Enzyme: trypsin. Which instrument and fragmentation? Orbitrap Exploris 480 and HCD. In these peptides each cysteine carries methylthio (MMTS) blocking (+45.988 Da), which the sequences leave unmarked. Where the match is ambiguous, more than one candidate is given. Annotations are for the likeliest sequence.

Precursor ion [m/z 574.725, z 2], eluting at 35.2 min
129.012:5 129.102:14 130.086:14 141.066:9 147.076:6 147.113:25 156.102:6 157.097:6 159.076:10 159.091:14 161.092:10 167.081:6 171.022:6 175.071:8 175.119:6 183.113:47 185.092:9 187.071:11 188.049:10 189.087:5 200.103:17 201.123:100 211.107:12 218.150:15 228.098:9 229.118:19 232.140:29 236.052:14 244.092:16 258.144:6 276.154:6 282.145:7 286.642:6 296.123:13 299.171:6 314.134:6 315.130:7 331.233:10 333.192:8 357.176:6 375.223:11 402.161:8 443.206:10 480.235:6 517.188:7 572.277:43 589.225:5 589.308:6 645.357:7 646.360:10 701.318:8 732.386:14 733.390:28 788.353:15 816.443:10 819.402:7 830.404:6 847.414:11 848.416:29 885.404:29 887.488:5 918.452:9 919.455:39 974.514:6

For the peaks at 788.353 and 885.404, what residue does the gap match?
Observed 97.051, residue mass 97.053, matched to proline (P).

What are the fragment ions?
175.119,y1 +R
232.140,y2 +G
572.277,y6
286.642,y6^2+
701.318,y7 +E
788.353,y8 +S
885.404,y9 +P
443.206,y9^2+
236.052,a2

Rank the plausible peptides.
NCPSEPAGN(+0.98)GR
Confidence: 0.95
Also possible: -

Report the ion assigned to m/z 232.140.
Ion y2 is the peak at m/z 232.140: the last 2 residues (GR), charge 1+.

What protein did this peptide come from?
Uncharacterized protein (AXG93_1923s1010, A0A176VF35), residues 149 to 159 (not unique: other genes encoding it, 1).